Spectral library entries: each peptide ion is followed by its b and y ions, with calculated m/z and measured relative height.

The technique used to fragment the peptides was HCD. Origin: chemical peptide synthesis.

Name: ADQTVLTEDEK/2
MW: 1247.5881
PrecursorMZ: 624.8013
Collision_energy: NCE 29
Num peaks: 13
147.113 230 y1
187.071 180 b2
276.155 140 y2
315.130 170 b3
391.182 110 y3
416.178 150 b4
515.246 30 b5
520.225 130 y4
589.283 40 y10(2+)
621.273 470 y5
734.357 999 y6
833.425 589 y7
934.473 579 y8

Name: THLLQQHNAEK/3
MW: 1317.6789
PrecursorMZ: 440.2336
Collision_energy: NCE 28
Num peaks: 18
147.113 380 y1
239.114 999 b2
299.651 150 y5(2+)
347.193 60 y3
352.198 350 b3
427.709 60 y7(2+)
429.733 60 b7(2+)
461.235 340 y4
465.282 70 b4
484.251 300 y8(2+)
486.754 190 b8(2+)
522.273 230 b9(2+)
540.793 549 y9(2+)
586.794 150 b10(2+)
593.341 60 b5
598.294 230 y5
726.353 220 y6
854.411 150 y7

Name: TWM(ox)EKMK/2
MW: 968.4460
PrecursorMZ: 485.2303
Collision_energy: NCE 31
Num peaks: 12
147.113 413 y1
278.153 146 y2
288.134 480 b2
341.667 27 y5(2+)
406.248 133 y3
434.706 333 y6(2+)
535.291 186 y4
564.212 40 b4
682.326 999 y5
692.307 40 b5
823.348 107 b6
868.406 133 y6

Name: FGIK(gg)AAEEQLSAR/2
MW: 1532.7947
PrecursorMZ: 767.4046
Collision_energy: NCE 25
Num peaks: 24
175.119 60 y1
205.097 40 b2
246.156 50 y2
318.181 40 b3
333.188 180 y3
446.272 110 y4
560.319 430 b4
574.331 130 y5
608.818 729 y10(2+)
631.356 330 b5
665.360 370 y11(2+)
693.870 180 y12(2+)
702.393 150 b6
703.373 240 y6
831.436 100 b7
832.416 320 y7
903.453 689 y8
960.479 60 b8
974.490 999 y9
1088.537 50 b9
1201.621 100 b10
1216.628 170 y10
1288.653 20 b11
1359.690 20 b12

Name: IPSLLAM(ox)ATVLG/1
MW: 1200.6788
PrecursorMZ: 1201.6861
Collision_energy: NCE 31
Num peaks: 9
211.144 190 b2
298.176 410 b3
411.260 999 b4
524.344 400 b5
595.381 460 b6
742.417 519 b7
813.454 539 b8
1013.570 559 b10
1126.654 220 b11

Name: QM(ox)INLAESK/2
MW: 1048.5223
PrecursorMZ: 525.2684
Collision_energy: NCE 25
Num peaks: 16
147.113 160 y1
234.145 799 y2
276.101 210 b2
363.187 310 y3
387.721 100 y7(2+)
389.185 40 b3
434.225 819 y4
461.239 50 y8(2+)
503.228 20 b4
547.309 400 y5
661.352 999 y6
687.349 20 b6
774.436 809 y7
816.392 80 b7
903.424 20 b8
921.471 70 y8